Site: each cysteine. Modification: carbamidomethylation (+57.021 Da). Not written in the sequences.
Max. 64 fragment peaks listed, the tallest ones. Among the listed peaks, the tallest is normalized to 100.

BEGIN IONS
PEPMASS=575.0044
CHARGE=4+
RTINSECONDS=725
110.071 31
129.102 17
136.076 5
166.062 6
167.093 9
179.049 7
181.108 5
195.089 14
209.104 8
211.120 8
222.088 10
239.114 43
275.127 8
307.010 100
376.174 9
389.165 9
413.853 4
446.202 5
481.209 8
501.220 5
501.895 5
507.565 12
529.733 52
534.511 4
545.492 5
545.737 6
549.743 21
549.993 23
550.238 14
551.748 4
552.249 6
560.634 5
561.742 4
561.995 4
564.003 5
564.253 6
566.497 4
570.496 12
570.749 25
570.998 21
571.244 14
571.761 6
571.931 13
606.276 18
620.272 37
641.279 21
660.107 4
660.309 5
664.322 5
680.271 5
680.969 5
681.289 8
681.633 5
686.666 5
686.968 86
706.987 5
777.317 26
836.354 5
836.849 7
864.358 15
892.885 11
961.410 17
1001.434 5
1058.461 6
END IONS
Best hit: THHHLCCRHPPSPTRDEC
Certainty: very high, 99%
Modifications: only the fixed ones
Formula: C92H141N35O29S3
Monoisotopic mass: 2295.9797 Da
Mass error: +3.8 ppm
Protein: Extracellular matrix protein 1 (ECM1, Q16610)
Residues: 378-395
Taxon: Homo sapiens
Fragment annotation:
110.071 immonium H
179.049 y1
211.120 a2
239.114 b2
275.127 internal HH
376.174 b3
389.165 y6 2+
413.853 b9 3+
446.202 b10 3+
481.209 y8 2+
507.565 b12 3+
529.733 y9 2+
549.743 y17 4+
549.993 y17 4+ M+1
551.748 b8 2+
570.496 prec-H2O 4+
570.749 prec-NH3 4+
570.998 prec-NH3 4+ M+1
571.244 prec-NH3 4+ M+2
620.272 b9 2+
641.279 y15 3+
680.271 y5
686.968 y16 3+
706.987 b17 3+
777.317 y6
836.354 y13 2+
836.849 y13 2+ M+1
864.358 y7
892.885 y14 2+
961.410 y8
1058.461 y9

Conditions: Sample source (organism): Homo sapiens. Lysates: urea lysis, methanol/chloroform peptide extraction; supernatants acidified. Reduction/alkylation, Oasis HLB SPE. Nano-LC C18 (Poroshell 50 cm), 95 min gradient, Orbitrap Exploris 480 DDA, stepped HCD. Experimental condition: genotype: wild type. These are peptides measured without any protease digest. Analysis was carried out on Orbitrap Exploris 480.